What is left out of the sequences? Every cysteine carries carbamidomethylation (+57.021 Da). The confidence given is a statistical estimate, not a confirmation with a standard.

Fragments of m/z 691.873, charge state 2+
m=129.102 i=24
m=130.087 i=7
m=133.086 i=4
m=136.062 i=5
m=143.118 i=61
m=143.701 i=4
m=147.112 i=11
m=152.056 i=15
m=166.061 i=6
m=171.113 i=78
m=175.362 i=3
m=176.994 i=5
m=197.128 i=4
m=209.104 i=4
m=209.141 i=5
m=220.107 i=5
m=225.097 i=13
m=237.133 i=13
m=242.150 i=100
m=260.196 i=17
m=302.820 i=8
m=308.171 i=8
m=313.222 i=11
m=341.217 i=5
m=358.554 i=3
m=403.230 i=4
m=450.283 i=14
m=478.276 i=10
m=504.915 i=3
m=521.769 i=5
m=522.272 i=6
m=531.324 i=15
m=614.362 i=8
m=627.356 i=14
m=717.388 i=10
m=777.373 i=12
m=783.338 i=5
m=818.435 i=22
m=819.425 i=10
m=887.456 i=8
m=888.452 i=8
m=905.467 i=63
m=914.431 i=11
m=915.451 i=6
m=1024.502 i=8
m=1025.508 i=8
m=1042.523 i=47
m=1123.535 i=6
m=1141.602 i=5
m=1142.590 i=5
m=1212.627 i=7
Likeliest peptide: AVAVHSTADRDLK - confident, 99%
Molecular formula: C58H99N19O20
Calculated monoisotopic mass: 1381.7314 Da
Explained intensity: 79%
Precursor neutral mass: 1381.731 Da
Interpreted peaks: b3 242.15 | b2 171.11 | y8 905.47 | a2 143.12 | y9 1042.52 | y1-H2O 129.10 | y7 818.44 | y2 260.20 | y4 531.32 | a5 450.28 | internal-VH 237.13 | internal-HS 225.10 | a4 313.22 | y1 147.11 | y6 717.39 | b5 478.28 | y9-NH3 1025.51 | internal-AVH 308.17 | y8-H2O iso1 888.45 | y8-H2O 887.46 | y1-NH3 130.09 | y11 1212.63 | y9²⁺ iso1 522.27 | internal-VH-CO 209.14 | y9²⁺ 521.77 | b4 341.22 | y10 1141.60

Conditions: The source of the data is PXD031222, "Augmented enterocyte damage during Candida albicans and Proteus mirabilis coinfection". Species listed for the study: Candida albicans and Proteus mirabilis HI4320. Experimental condition: strain: HI4320; medium: KBM cell culture medium; treatment: none (unconditioned medium); time: 5 h. The sample was digested using trypsin. For these measurements the instrument was Q Exactive HF.